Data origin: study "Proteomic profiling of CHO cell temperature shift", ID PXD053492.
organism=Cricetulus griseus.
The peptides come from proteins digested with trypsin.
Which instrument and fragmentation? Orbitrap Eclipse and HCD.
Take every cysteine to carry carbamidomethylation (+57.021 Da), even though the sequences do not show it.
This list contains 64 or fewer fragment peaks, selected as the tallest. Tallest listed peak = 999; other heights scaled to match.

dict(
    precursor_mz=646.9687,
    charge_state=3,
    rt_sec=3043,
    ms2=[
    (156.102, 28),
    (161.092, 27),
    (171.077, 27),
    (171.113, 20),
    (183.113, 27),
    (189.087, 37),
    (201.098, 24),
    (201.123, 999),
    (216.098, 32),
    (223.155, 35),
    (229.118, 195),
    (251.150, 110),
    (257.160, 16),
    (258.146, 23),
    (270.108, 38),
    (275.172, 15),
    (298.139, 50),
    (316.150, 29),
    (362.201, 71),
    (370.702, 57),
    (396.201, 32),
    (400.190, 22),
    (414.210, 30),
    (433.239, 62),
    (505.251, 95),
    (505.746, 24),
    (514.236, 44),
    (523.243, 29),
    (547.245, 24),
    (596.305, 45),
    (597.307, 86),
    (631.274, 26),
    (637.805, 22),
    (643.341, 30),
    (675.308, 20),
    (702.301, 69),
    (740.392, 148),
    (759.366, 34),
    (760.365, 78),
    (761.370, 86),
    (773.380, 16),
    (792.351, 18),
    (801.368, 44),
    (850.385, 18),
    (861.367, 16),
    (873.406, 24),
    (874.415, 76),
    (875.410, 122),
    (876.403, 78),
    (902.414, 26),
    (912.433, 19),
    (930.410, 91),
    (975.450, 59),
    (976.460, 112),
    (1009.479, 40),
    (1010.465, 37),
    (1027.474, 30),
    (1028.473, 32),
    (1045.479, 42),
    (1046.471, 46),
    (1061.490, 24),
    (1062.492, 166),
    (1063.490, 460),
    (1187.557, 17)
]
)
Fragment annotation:
643.341,y5
740.392,y6 +P
370.702,y6++
912.433,y8 +GD
1009.479,y9 +P
505.251,y9++
631.274,b5
702.301,b6 +A
801.368,b7 +V
930.410,b8 +E
1027.474,b9 +P
514.236,b9++
773.380,a7
902.414,a8
1028.473,b9 isotope
Best candidate: REESEAVEPGDPPEELR 90%
Calculated mass: 1937.8967 Da
Matched intensity: 17%
Backbone bonds with an ion: 7 of 16
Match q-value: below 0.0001
Order not shown by the fragments: R1-E5, G10-D11, P13-R17